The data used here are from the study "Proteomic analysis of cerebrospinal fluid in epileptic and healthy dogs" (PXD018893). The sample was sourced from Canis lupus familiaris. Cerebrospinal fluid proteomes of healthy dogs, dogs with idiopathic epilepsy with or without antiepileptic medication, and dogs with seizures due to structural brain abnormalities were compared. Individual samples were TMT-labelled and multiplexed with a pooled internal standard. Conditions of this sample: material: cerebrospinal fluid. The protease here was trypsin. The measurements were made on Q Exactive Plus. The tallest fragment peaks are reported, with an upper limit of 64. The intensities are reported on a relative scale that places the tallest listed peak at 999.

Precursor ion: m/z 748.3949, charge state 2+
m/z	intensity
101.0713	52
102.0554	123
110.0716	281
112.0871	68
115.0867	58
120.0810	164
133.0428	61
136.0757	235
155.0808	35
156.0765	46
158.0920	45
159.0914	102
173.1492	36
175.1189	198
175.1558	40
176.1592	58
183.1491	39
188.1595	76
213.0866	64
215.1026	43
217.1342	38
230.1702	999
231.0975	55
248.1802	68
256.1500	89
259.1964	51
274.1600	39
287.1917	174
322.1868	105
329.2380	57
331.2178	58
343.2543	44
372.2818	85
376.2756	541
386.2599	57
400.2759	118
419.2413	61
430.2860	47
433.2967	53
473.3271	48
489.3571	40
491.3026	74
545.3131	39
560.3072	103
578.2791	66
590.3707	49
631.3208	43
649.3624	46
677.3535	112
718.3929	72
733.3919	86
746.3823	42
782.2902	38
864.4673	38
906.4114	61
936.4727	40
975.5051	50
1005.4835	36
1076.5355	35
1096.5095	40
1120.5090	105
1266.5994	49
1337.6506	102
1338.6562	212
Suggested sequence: (tmt)-GIC(cam)WC(cam)VDK(tmt)
P(correct): 99%
Next best: none
PTMs: a TMT 6/10/11-plex tag on the N-terminus, carbamidomethylation on C3, carbamidomethylation on C5 and a TMT 6/10/11-plex tag on K8
Molecular formula: C60[13C]8H108N14[15N]2O17S2
Theoretical neutral mass: 1494.7729 Da
Share of listed intensity explained: 44%
Cleavages seen: 7 of 7
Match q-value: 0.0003
Source protein: Insulin like growth factor binding protein 5 (IGFBP5, A0A8C0P225)
Location: 254-261
Species: Canis lupus
Observed mass: 1494.775 Da
Order taken from the database: none
Annotation:
imm C(cam): 133.0428
imm W: 159.0914
whole tag: 230.1702
a(1): 259.1964
b(1): 287.1917
a(2): 372.2818
y(1): 376.2756
b(2): 400.2759
y(2): 491.3026
b(3): 560.3072
y(3): 590.3707
a(4): 718.3929
b(4): 746.3823
b(5): 906.4114
y(5): 936.4727
b(6): 1005.4835
y(6): 1096.5095
b(7): 1120.5090